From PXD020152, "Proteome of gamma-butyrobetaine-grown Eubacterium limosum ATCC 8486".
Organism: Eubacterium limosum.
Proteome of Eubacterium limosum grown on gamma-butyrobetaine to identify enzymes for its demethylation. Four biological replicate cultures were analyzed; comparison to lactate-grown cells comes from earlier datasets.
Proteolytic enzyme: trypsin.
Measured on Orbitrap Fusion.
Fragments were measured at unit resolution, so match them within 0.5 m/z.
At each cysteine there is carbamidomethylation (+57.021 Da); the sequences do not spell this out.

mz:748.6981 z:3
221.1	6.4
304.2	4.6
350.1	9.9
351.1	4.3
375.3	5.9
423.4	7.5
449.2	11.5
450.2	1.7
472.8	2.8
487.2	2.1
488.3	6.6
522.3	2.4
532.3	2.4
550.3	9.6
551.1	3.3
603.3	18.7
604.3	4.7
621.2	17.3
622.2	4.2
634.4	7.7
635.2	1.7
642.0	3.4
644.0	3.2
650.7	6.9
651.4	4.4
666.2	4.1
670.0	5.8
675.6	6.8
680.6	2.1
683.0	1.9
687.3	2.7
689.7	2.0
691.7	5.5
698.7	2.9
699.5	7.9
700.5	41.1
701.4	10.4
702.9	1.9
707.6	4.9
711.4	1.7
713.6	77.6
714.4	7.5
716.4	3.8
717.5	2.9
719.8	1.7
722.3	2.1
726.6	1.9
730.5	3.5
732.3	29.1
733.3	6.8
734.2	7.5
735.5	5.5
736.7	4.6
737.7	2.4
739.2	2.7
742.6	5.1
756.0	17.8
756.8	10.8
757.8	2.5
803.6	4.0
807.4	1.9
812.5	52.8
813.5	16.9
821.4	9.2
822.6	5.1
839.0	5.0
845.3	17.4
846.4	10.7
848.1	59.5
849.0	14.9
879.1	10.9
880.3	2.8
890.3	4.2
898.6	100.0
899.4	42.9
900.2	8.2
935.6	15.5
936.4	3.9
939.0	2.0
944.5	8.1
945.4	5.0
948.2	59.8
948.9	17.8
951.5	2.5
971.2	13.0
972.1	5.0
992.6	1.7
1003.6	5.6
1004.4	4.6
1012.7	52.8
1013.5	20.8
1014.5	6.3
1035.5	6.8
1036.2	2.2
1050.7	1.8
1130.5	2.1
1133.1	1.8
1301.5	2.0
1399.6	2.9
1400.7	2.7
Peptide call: GYEVTAINEHGEVIEDLAER
Certainty: 99%
Also possible: n/a
Modified residues: none
Mass error: +0.8 ppm
Bonds covered: 17 of 19
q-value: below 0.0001
Protein: DNA-directed RNA polymerase subunit beta' (rpoC, A0ABT5US91)
Position in protein: 800-819
Measured neutral mass: 2243.072 Da
Peak annotations: 898.6 y16 2+, 948.2 y17 2+, 848.1 y15 2+, 1012.7 y18 2+, 812.5 y14 2+, 700.5 b13 2+, 732.3 y6, 603.3 y5, 756.0 y13 2+, 845.3 y7, 621.2 b6, 935.6 b17 2+, 971.2 b18 2+, 449.2 b4, 879.1 b16 2+, 846.4 y7 isotope, 350.1 b3, 550.3 b5, 821.4 b15 2+, 944.5 y8, 634.4 y11 2+, 734.2 b7, 650.7 b12 2+, 733.3 y6 isotope, 1035.5 b19 2+, 488.3 y4, 221.1 b2, 375.3 y3, 945.4 y8 isotope, 604.3 y5 isotope, 304.2 y2, 622.2 b6 isotope, 716.4 b7-H2O, 551.1 b5 isotope, 698.7 y12 2+, 1399.6 b13, 1400.7 b13 isotope, 1130.5 y10, 450.2 b4 isotope